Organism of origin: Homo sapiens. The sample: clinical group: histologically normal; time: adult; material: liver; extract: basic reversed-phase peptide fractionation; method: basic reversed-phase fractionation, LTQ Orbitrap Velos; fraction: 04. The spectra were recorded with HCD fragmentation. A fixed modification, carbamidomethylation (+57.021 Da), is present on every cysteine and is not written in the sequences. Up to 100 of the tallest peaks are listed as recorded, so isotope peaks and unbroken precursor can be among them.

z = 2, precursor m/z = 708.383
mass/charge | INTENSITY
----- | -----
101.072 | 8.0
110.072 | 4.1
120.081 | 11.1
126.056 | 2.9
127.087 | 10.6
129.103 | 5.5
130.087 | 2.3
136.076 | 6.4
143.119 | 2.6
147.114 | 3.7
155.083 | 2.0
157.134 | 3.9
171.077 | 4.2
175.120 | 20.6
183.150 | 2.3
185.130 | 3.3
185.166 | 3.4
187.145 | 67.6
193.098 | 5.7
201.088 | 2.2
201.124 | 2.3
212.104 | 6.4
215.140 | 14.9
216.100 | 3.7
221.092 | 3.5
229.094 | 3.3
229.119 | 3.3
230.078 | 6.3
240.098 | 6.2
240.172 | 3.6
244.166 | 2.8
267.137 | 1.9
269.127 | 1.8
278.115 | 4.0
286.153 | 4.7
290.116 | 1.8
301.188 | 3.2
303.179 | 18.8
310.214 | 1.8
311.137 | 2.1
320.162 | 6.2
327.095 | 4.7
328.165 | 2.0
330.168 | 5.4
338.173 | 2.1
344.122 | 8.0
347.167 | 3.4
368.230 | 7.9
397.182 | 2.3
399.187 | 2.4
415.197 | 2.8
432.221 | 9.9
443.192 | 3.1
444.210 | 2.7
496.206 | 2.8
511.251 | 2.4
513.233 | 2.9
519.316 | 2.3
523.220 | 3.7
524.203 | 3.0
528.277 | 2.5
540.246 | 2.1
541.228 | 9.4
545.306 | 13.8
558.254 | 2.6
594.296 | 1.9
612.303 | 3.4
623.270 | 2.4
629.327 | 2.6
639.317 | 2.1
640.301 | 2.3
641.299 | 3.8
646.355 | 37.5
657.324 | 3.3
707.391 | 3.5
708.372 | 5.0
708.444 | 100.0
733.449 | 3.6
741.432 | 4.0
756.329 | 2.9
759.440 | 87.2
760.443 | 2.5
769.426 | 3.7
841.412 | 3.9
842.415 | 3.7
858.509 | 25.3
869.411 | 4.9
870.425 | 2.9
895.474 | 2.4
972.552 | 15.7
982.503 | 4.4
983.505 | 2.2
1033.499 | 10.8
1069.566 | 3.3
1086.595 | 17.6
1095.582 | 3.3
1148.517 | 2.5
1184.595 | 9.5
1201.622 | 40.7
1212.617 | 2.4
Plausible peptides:
1. TLDNNVLTLEQR (secure)
Mods: none; Chemical formula: C59H102N18O22; Calculated monoisotopic mass: 1414.7416 Da; Bonds covered: 10 of 11; Protein match: Phytanoyl-CoA dioxygenase, peroxisomal (PHYH, O14832); Position in protein: 47-58; Protein's organism: Homo sapiens; Observed mass: 1414.751 Da; Order not shown by the fragments: T1-L2
Identified fragments: immonium Q = 101.07, y1 = 175.12, a2 = 187.15, int(LD-CO) = 201.12, b2 = 215.14, int(NN) = 229.09, int(LD) = 229.12, int(DN) = 230.08, y2-NH3 = 286.15, y2 = 303.18, int(NNV) = 328.17, b3 = 330.17, int(DNN) = 344.12, y3-NH3 = 415.20, y3 = 432.22, int(DNNV) = 443.19, b4 = 444.21, y4-NH3 = 528.28, b5-H2O = 540.25, b5-NH3 = 541.23, y4 = 545.31, b5 = 558.25, y5-NH3 = 629.33, b6-H2O = 639.32, b6-NH3 = 640.30, y5 = 646.36, b6 = 657.32, y6-H2O = 741.43, y6 = 759.44, y6 13C = 760.44, y7 = 858.51, y8 = 972.55, y9-NH3 = 1069.57, y9 = 1086.60, b10-H2O = 1095.58, y10-NH3 = 1184.60, y10 = 1201.62